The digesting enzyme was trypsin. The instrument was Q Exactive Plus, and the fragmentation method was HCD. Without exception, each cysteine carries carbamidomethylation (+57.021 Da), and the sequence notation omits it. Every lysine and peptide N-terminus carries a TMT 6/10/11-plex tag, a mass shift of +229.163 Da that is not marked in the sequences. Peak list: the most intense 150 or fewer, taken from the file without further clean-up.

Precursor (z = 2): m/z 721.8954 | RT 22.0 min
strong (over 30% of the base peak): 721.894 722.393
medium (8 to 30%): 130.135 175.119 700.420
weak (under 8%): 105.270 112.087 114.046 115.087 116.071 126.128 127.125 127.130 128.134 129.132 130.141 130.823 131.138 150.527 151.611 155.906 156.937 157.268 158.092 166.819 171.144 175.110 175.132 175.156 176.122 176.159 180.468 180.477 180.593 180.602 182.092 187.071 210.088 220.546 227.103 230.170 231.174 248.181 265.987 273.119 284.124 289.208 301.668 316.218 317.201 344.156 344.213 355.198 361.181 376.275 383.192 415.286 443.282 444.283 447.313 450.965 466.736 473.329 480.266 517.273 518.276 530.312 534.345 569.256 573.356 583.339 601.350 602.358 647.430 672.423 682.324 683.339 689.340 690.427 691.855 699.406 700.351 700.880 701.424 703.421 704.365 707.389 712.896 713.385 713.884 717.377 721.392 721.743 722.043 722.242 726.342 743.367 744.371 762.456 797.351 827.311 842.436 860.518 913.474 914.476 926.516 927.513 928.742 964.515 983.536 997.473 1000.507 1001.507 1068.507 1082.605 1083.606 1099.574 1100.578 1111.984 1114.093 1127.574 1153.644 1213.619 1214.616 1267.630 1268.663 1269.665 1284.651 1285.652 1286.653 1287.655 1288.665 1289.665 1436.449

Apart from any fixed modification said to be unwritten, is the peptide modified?
No, there is none to report.

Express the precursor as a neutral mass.
The neutral mass is 1441.776 Da, from (m/z − 1.00728) × 2.

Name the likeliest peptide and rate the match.
NVSAVPEGVADR
How sure: almost certain, 99%
Runners-up: n/a

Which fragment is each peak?
imm(R-NH3) (112.09), reporter (126.13), reporter (127.13), reporter (127.13), reporter (128.13), reporter (129.13), reporter (130.14), reporter (130.14), reporter (131.14), y1-NH3+ (158.09), y1+ (175.12), y1+ iso1 (176.12), int(EG) (187.07), int(PE) (227.10), whole tag (230.17), whole tag iso1 (231.17), y2-NH3+ (273.12), int(PEG) (284.12), a1+ (316.22), y3-NH3+ (344.16), b1+ (344.21), int(SAVP) (355.20), y3+ (361.18), int(VPEG) (383.19), a2+ (415.29), b2+ (443.28), b2+ iso1 (444.28), y5+ (517.27), y5+ iso1 (518.28), b3+ (530.31), int(PEGVAD) (569.26), a4+ (573.36), b4-H2O+ (583.34), b4+ (601.35), b4+ iso1 (602.36), a5+ (672.42), b5+ (700.42), b5+ iso1 (701.42), parent-NH3++ (713.39), parent-NH3++ iso1 (713.88), parent++ (721.89), parent++ iso1 (722.39), y7-NH3+ (726.34), y7+ (743.37), y7+ iso1 (744.37), y8+ (842.44), y9+ (913.47), y9+ iso1 (914.48), b7+ (926.52), b7+ iso1 (927.51), b8+ (983.54), y10+ (1000.51), y10+ iso1 (1001.51), b9+ (1082.61), b9+ iso1 (1083.61), y11+ (1099.57), y11+ iso1 (1100.58), b10+ (1153.64), b11+ (1268.66), b11+ iso1 (1269.67)
Apparently also in the isolation window: SYSDDISAK/2 at m/z 722.39, with y1+ (376.28), y2+ (447.31), b2+ (480.27), y3+ (534.35), y4+ (647.43), b4+ (682.32), y5+ (762.46), b5+ (797.35), y7+ (964.52), b7+ (997.47), b8+ (1068.51), y8+ (1127.57)